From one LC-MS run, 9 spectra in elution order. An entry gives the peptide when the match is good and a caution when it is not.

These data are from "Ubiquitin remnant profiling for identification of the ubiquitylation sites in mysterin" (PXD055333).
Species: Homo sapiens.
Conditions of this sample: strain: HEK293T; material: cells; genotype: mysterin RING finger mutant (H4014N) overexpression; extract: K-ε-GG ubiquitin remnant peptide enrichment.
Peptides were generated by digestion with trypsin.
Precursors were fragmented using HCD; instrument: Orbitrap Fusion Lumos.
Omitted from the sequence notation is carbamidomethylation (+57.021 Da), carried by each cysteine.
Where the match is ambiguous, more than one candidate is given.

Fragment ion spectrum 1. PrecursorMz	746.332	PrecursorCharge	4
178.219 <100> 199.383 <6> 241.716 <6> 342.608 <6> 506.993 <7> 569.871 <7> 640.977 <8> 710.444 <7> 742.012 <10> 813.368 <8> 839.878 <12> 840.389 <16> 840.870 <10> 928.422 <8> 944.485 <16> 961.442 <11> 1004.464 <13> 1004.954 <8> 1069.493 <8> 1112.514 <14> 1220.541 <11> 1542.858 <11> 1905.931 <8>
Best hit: SNDDLDVSESK(gg)GCMEEKPQEVQTSR (confidence 80%) / SNDDLDVSESKGCMEEK(gg)PQEVQTSR (confidence 10%)
From protein: NAD-dependent protein deacetylase sirtuin-1 (SIRT1, Q96EB6) | Position in protein: 562-586
Fragment annotation for the first candidate:
178.219 <100>[none] 199.383 <6>[none] 241.716 <6>[none] 342.608 <6>[none] 506.993 <7>[none] 569.871 <7>[none] 640.977 <8>[y15+++] 710.444 <7>[none] 742.012 <10>[y18+++] 813.368 <8>[y20+++] 839.878 <12>[y14++] 840.389 <16>[none] 840.870 <10>[none] 928.422 <8>[none] 944.485 <16>[y8] 961.442 <11>[none] 1004.464 <13>[y16++] 1004.954 <8>[none] 1069.493 <8>[none] 1112.514 <14>[y18++] 1220.541 <11>[none] 1542.858 <11>[none] 1905.931 <8>[none]

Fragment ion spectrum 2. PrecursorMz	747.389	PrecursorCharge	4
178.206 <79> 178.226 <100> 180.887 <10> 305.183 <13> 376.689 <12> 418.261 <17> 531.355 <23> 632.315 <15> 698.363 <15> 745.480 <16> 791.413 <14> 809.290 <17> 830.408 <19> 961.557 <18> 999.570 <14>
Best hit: IREESNTK(gg)IDLPAENSNSETIIITGK (confidence 90%)
Cleavages seen: 7 of 25 | From protein: Vigilin (HDLBP, Q00341) | Position in protein: 607-632 | Residues whose order the peaks leave open: I1-T7, K8-A13, E14-N17, S18-E19, T20-I21, T24-K26
Fragment annotation:
178.206 <79>[none] 178.226 <100>[none] 180.887 <10>[none] 305.183 <13>[y3] 376.689 <12>[none] 418.261 <17>[y4] 531.355 <23>[y5] 632.315 <15>[none] 698.363 <15>[b11-H2O++] 745.480 <16>[y7] 791.413 <14>[b13++] 809.290 <17>[none] 830.408 <19>[b7] 961.557 <18>[y9] 999.570 <14>[none]

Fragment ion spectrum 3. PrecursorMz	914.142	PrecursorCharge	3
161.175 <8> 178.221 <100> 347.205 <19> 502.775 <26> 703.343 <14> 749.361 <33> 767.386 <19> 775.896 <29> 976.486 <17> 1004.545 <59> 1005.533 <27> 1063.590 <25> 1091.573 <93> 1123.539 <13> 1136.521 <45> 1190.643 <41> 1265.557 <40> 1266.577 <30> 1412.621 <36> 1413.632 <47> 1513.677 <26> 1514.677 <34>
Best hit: IDSK(gg)LGHVVMGNNAVSPYQQVIEK (confidence 60%) / other (confidence 40%)
Fragment annotation:
161.175 <8>[none] 178.221 <100>[none] 347.205 <19>[none] 502.775 <26>[y8++] 703.343 <14>[none] 749.361 <33>[none] 767.386 <19>[b14-NH3++] 775.896 <29>[b14++] 976.486 <17>[none] 1004.545 <59>[y8] 1005.533 <27>[none] 1063.590 <25>[b9] 1091.573 <93>[y9] 1123.539 <13>[none] 1136.521 <45>[none] 1190.643 <41>[y10] 1265.557 <40>[none] 1266.577 <30>[none] 1412.621 <36>[none] 1413.632 <47>[none] 1513.677 <26>[none] 1514.677 <34>[none]
Apparently also in the isolation window: GGAGATFECNICLETAR, 2+, precursor 913.91. Ions: 347.205 = y3, 749.361 = y6, 976.486 = y8, 1136.521 = y9, 1265.557 = y10, 1513.677 = y12

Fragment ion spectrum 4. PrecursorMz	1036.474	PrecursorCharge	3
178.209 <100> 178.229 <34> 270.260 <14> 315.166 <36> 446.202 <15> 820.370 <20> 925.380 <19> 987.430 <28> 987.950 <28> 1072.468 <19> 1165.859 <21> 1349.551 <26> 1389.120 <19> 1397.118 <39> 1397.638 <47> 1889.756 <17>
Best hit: NSLPQYQATMPDGK(gg)LYNFCNSSCVAK (confidence 60%) / other (confidence 40%)
Fragment annotation:
178.209 <100>[none] 178.229 <34>[none] 270.260 <14>[none] 315.166 <36>[b3] 446.202 <15>[none] 820.370 <20>[none] 925.380 <19>[y8] 987.430 <28>[y16++] 987.950 <28>[none] 1072.468 <19>[y9] 1165.859 <21>[none] 1349.551 <26>[y11] 1389.120 <19>[none] 1397.118 <39>[y23++] 1397.638 <47>[none] 1889.756 <17>[none]

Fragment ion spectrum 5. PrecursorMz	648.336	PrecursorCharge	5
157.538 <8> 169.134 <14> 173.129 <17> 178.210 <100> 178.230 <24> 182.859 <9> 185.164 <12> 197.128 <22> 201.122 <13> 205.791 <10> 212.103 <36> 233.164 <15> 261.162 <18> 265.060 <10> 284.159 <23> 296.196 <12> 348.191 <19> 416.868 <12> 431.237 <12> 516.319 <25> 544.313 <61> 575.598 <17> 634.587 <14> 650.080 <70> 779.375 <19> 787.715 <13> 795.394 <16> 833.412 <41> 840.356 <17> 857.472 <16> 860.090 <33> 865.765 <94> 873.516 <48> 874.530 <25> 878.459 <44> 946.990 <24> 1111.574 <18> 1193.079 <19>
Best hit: FLSPVVPNYDNVHPNYHK(gg)EPFLQQLK (confidence 90%)
Cleavages seen: 10 of 25 | From protein: Eukaryotic translation initiation factor 3 subunit L (EIF3L, Q9Y262) | Position in protein: 420-445 | Residues whose order the peaks leave open: F1-L2, P4-V5, Y9-V12, P14-E19, P20-L22, Q23-K26
Fragment annotation:
157.538 <8>[none] 169.134 <14>[int(PV-CO)] 173.129 <17>[int(LS-CO)] 178.210 <100>[none] 178.230 <24>[none] 182.859 <9>[none] 185.164 <12>[none] 197.128 <22>[int(PV)] 201.122 <13>[int(LS)] 205.791 <10>[none] 212.103 <36>[int(PN)] 233.164 <15>[a2] 261.162 <18>[b2] 265.060 <10>[none] 284.159 <23>[int(SPV)] 296.196 <12>[int(PVV)] 348.191 <19>[b3] 416.868 <12>[none] 431.237 <12>[none] 516.319 <25>[y4] 544.313 <61>[b5] 575.598 <17>[none] 634.587 <14>[none] 650.080 <70>[none] 779.375 <19>[none] 787.715 <13>[none] 795.394 <16>[y18+++] 833.412 <41>[y19+++] 840.356 <17>[none] 857.472 <16>[none] 860.090 <33>[none] 865.765 <94>[y20+++] 873.516 <48>[y7] 874.530 <25>[none] 878.459 <44>[y13++] 946.990 <24>[y14++] 1111.574 <18>[none] 1193.079 <19>[none]

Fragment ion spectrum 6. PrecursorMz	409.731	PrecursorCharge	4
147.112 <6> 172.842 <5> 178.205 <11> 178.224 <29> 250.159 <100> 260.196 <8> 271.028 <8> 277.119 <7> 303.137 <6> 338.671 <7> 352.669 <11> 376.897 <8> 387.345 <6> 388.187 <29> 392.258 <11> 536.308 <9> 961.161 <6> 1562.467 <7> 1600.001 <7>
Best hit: CHAVHVALVLFELK (confidence 90%)
Cleavages seen: 6 of 13 | From protein: Nuclear pore complex protein Nup93 (NUP93, Q8N1F7) | Position in protein: 487-500 | Residues whose order the peaks leave open: C1-H5, L8-L10, F11-E12
Fragment annotation:
147.112 <6>[y1] 172.842 <5>[none] 178.205 <11>[none] 178.224 <29>[none] 250.159 <100>[none] 260.196 <8>[y2] 271.028 <8>[none] 277.119 <7>[none] 303.137 <6>[b5++] 338.671 <7>[none] 352.669 <11>[b6++] 376.897 <8>[none] 387.345 <6>[none] 388.187 <29>[b7++] 392.258 <11>[none] 536.308 <9>[y4] 961.161 <6>[none] 1562.467 <7>[none] 1600.001 <7>[none]

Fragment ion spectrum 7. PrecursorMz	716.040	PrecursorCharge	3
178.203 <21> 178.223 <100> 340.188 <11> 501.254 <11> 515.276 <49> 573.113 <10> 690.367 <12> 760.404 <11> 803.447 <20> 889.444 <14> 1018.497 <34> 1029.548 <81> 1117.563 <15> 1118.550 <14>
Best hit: WK(gg)ALFEEVPELLTEAEK (confidence 90%)
Cleavages seen: 6 of 16 | From protein: Bifunctional purine biosynthesis protein ATIC (ATIC, P31939) | Position in protein: 508-524 | Residues whose order the peaks leave open: W1-F5, P9-E10, L12-K17
Fragment annotation:
178.203 <21>[none] 178.223 <100>[none] 340.188 <11>[int(PEL)] 501.254 <11>[none] 515.276 <49>[y9++] 573.113 <10>[none] 690.367 <12>[y6] 760.404 <11>[b5] 803.447 <20>[y7] 889.444 <14>[b6] 1018.497 <34>[b7] 1029.548 <81>[y9] 1117.563 <15>[b8] 1118.550 <14>[none]

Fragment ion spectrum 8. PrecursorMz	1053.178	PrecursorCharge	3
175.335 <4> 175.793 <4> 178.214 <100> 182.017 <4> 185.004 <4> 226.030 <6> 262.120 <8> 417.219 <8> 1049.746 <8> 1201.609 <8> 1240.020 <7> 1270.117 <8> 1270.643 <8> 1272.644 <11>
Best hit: FNSPSSPDFVFMLSSK(gg)AGGCGLNLIGANR (confidence 60%) / other (confidence 40%)
Fragment annotation:
175.335 <4>[none] 175.793 <4>[none] 178.214 <100>[none] 182.017 <4>[none] 185.004 <4>[none] 226.030 <6>[none] 262.120 <8>[b2] 417.219 <8>[y4] 1049.746 <8>[none] 1201.609 <8>[y12] 1240.020 <7>[none] 1270.117 <8>[none] 1270.643 <8>[none] 1272.644 <11>[y13]

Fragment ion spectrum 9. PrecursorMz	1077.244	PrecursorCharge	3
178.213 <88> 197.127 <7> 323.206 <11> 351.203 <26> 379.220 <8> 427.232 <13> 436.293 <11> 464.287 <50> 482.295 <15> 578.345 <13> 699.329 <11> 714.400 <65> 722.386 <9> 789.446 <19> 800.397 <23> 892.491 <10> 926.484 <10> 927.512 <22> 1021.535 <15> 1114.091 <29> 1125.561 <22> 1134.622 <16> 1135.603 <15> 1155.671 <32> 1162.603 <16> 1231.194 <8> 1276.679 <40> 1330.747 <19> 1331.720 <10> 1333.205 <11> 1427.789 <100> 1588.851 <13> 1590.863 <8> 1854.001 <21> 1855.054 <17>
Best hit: (ac)-ATPGPVIPEVPFEPSK(gg)PPVIEGLSPTVYR (confidence 90%)
Cleavages seen: 10 of 28 | From protein: HIG1 domain family member 2A, mitochondrial (HIGD2A, Q9BW72) | Position in protein: 2-30 | Residues whose order the peaks leave open: A1-V6, P8-V10, P11-E13, P14-K16, P18-V19, G22-L23, S24-R29
Fragment annotation:
178.213 <88>[none] 197.127 <7>[none] 323.206 <11>[none] 351.203 <26>[int(PGPV)] 379.220 <8>[none] 427.232 <13>[int(PSK(gg))] 436.293 <11>[none] 464.287 <50>[int(PGPVI)] 482.295 <15>[none] 578.345 <13>[none] 699.329 <11>[none] 714.400 <65>[y13++] 722.386 <9>[y6] 789.446 <19>[none] 800.397 <23>[int(PFEPSK(gg))] 892.491 <10>[y8] 926.484 <10>[none] 927.512 <22>[y16++] 1021.535 <15>[y9] 1114.091 <29>[y19++] 1125.561 <22>[none] 1134.622 <16>[y10] 1135.603 <15>[none] 1155.671 <32>[none] 1162.603 <16>[none] 1231.194 <8>[none] 1276.679 <40>[y22++] 1330.747 <19>[y12] 1331.720 <10>[none] 1333.205 <11>[y23++] 1427.789 <100>[y13] 1588.851 <13>[none] 1590.863 <8>[none] 1854.001 <21>[y16] 1855.054 <17>[none]